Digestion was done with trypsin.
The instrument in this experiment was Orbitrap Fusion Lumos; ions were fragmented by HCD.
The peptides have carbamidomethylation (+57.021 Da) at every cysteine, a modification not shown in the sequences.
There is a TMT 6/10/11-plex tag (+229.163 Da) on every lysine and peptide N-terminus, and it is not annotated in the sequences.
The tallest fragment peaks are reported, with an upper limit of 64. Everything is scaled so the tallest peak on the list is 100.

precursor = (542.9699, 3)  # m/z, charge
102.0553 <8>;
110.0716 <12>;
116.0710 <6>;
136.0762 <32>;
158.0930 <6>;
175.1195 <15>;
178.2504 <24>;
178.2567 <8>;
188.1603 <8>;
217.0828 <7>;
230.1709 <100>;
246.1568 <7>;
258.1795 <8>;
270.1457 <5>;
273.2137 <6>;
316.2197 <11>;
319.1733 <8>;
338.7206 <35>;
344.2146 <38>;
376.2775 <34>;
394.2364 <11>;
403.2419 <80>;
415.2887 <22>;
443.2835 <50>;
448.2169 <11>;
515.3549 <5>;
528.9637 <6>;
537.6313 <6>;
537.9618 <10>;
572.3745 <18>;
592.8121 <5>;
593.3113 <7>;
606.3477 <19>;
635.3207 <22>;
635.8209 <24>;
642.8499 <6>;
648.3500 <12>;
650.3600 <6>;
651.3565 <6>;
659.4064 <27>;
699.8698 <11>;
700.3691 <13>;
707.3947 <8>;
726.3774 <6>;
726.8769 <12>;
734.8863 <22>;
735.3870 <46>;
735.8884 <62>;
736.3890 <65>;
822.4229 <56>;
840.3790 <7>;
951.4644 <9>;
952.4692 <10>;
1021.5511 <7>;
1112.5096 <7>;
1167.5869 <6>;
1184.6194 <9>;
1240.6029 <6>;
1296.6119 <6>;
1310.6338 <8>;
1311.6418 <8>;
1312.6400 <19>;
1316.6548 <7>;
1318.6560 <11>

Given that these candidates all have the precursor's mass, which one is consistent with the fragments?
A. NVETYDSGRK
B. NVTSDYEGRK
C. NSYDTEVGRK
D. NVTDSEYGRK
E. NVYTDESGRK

Answer: E
The matched b and y ions number 7 for A, 5 for B, 2 for C, 5 for D and 12 for E.

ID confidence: 0.99
Peaks accounted for: 230.1709: intact tag | 403.2419: y5++ | 822.4229: b5 | 443.2835: b2 | 344.2146: b1 | 338.7206: y4++ | 376.2775: y1 | 136.0762: Imm-Y | 659.4064: y4-NH3 | 415.2887: a2 | 606.3477: b3 | 572.3745: y3-NH3 | 316.2197: a1 | 394.2364: y5-H2O++ | 952.4692: b6 13C | 951.4644: b6 | 1184.6194: y8 | 707.3947: b4 | 258.1795: y2-NH3++ | 102.0553: Imm-E | 593.3113: y8++ 13C | 217.0828: int TD | 1021.5511: y7 | 1167.5869: y8-NH3 | 515.3549: y2-NH3 | 592.8121: y8++